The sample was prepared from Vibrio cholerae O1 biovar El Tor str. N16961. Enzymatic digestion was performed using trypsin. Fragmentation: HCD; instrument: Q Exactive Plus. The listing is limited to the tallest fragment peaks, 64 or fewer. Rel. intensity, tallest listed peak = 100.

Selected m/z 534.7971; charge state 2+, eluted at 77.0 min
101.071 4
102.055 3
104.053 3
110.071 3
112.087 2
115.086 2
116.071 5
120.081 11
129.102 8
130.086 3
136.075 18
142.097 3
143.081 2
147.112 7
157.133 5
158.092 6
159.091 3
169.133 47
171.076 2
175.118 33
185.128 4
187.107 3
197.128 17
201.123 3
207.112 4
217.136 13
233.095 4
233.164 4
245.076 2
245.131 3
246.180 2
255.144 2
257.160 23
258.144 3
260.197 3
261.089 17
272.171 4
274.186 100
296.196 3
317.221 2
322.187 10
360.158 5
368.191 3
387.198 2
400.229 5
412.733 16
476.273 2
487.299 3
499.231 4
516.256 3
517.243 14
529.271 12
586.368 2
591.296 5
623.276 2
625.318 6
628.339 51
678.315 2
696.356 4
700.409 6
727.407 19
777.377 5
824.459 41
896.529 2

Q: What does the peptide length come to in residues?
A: Number of residues: 9.

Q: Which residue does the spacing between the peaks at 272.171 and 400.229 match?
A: Taking the difference yields 128.058, in agreement with glutamine (Q), residue mass 128.059.

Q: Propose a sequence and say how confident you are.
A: LMPVVEQPR
Confidence: almost certain

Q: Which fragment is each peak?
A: 101.07 imm Q; 102.06 imm E; 104.05 imm M; 112.09 imm R-NH3; 158.09 y_1-NH3; 175.12 y_1; 217.14 a_2; 245.13 b_2; 255.14 y_2-NH3; 272.17 y_2; 296.20 internal PVV; 400.23 y_3; 412.73 y_7^2; 529.27 y_4; 628.34 y_5; 727.41 y_6; 824.46 y_7

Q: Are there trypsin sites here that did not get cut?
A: No, none.